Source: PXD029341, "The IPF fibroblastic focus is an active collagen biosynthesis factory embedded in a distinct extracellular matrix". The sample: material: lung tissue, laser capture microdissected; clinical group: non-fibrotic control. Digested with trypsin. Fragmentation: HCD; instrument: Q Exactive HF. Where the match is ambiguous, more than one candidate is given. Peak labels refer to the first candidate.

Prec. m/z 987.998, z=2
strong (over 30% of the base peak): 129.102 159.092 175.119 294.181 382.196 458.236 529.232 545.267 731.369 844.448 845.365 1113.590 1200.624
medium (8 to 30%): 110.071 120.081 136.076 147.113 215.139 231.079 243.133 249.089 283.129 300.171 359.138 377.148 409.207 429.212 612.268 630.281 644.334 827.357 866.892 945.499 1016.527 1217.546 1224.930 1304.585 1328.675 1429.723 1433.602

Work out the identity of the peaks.
y1 at 175.12; TL internal at 215.14; M[+15.9949]T-H2O internal at 231.08; EI internal at 243.13; M[+15.9949]T internal at 249.09; M[+15.9949]TQ-H2O internal at 359.14; M[+15.9949]TQ internal at 377.15; y4 at 458.24; y5 at 545.27; y6 at 644.33; y7 at 731.37; y8 at 844.45; b8-NH3 at 845.37; y9 at 945.50; y10 at 1016.53; y11 at 1113.59; y12 at 1200.62; y13 at 1328.68; y14 at 1429.72

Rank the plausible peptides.
GEIVM[+15.9949]TQSPATLSVSPGER (confidence 0.99)